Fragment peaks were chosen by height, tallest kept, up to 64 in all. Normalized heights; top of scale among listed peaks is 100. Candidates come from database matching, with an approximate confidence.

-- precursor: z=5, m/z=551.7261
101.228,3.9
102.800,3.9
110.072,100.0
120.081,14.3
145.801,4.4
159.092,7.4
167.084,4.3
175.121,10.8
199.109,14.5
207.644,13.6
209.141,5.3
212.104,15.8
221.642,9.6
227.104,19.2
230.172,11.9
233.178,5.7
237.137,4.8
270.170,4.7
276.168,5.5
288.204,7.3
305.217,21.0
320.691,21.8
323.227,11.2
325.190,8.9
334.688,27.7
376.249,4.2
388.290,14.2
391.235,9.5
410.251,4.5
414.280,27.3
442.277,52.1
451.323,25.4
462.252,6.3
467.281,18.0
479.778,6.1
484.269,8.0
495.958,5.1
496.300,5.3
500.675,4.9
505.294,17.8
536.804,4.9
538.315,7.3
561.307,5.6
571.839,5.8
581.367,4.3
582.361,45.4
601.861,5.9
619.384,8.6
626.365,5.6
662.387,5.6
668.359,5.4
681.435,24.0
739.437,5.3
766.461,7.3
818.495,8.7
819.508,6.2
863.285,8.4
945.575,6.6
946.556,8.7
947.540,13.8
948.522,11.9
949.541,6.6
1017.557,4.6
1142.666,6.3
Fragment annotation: 451.323 = y1 | 582.361 = y2 | 681.435 = y3 | 818.495 = y4 | 1142.666 = y7 | 571.839 = y7²⁺ | 739.437 = y14³⁺ | 442.277 = b1 | 221.642 = b1²⁺ | 270.170 = b2²⁺ | 668.359 = b3 | 334.688 = b3²⁺ | 391.235 = b4²⁺ | 484.269 = b6²⁺ | 467.281 = b7³⁺ | 505.294 = b8³⁺ | 538.315 = b9³⁺ | 414.280 = a1 | 199.109 = int. PE-CO | 209.141 = int. HV-CO | 212.104 = int. PN | 227.104 = int. PE | 237.137 = int. HV | 325.190 = int. PNL | 462.252 = int. PNLH | 662.387 = int. DK(+304.21)N | 110.072 = imm H | 305.217 = tag ion
Rank 1: (+304.21)-HPELADK(+304.21)NVPNLHVMK(+304.21)
How sure: confident
Modified residues: a TMTpro tag on the N-terminus, a TMTpro tag on K7 and a TMTpro tag on K16
Precursor error: +3.9 ppm
Share of listed intensity explained: 65%
Bonds covered: 12 of 15
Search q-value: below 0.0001
Order taken from the database: A5-D6, P10-L12

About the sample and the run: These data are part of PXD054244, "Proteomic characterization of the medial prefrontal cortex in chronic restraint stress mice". The sample was prepared from Mus musculus. Experimental condition: material: medial prefrontal cortex. The protease here was trypsin. Mass spectrometer: Orbitrap Fusion Lumos.